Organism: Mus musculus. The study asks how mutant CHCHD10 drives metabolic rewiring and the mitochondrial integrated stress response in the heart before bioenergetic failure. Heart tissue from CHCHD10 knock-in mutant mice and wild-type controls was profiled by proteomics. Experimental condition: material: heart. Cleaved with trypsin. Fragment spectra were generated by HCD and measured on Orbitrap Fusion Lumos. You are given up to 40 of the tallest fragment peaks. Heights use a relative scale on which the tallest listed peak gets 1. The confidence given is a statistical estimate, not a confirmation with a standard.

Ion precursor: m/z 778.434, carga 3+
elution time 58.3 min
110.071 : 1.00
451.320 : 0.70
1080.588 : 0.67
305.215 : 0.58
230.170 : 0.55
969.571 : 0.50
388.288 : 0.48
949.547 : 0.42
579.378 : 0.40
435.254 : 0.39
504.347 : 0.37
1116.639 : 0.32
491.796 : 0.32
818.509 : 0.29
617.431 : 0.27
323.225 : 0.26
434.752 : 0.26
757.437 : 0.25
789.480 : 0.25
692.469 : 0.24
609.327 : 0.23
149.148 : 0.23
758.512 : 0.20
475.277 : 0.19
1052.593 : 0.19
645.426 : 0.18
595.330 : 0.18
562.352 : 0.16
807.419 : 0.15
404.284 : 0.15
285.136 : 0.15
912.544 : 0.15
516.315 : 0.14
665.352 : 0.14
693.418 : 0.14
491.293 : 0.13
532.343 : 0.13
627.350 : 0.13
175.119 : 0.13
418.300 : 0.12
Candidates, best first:
1) K[TMTpro]ALSNMMHFGGYIQK[TMTpro], probability 0.90
2) [TMTpro]-KALSNMMHFGGYIQK[TMTpro], probability 0.05
The doubt is over which residue is modified.
PTMs: a TMTpro tag on K1 and a TMTpro tag on K15
Monoisotopic mass: 2332.2681 Da
Explained intensity: 59%
Bond coverage: 11 of 14
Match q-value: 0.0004
Residues the ladder does not order: K1-A2, S4-N5, G11-Y12
Interpreted peaks, taking the likeliest candidate: 110.07 = immonium H; 451.32 = y1; 1080.59 = b7; 305.22 = tag ion; 969.57 = y6; 949.55 = b6; 579.38 = y2; 504.35 = b2; 1116.64 = y7; 818.51 = b5; 617.43 = b3; 692.47 = y3; 609.33 = b8++; 475.28 = b6++; 1052.59 = a7; 562.35 = y2-NH3; 285.14 = int. HF; 912.54 = y5; 627.35 = y8++